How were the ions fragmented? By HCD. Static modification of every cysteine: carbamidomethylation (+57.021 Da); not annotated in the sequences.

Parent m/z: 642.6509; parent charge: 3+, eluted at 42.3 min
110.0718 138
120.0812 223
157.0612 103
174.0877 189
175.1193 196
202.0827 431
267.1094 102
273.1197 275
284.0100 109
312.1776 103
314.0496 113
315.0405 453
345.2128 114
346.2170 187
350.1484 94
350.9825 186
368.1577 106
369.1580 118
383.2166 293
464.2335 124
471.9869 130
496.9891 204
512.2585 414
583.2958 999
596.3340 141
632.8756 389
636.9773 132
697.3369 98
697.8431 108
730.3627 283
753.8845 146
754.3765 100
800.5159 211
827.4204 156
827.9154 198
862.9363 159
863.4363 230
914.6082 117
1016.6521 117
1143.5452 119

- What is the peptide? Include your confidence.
  NSAFLHLGQNNFAEAHR - 0.99

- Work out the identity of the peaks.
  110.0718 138 imm(H)
120.0812 223 imm(F)
157.0612 103 unassigned
174.0877 189 a2
175.1193 196 y1
202.0827 431 b2
267.1094 102 unassigned
273.1197 275 b3
284.0100 109 unassigned
312.1776 103 y2
314.0496 113 unassigned
315.0405 453 unassigned
345.2128 114 unassigned
346.2170 187 unassigned
350.1484 94 unassigned
350.9825 186 unassigned
368.1577 106 unassigned
369.1580 118 unassigned
383.2166 293 y3
464.2335 124 unassigned
471.9869 130 unassigned
496.9891 204 unassigned
512.2585 414 y4
583.2958 999 y5
596.3340 141 unassigned
632.8756 389 unassigned
636.9773 132 prec-NH3+++
697.3369 98 y12++
697.8431 108 y12++ 13C
730.3627 283 y6
753.8845 146 y13++
754.3765 100 unassigned
800.5159 211 unassigned
827.4204 156 y14++
827.9154 198 y14++ 13C
862.9363 159 y15++
863.4363 230 y15++ 13C
914.6082 117 unassigned
1016.6521 117 unassigned
1143.5452 119 unassigned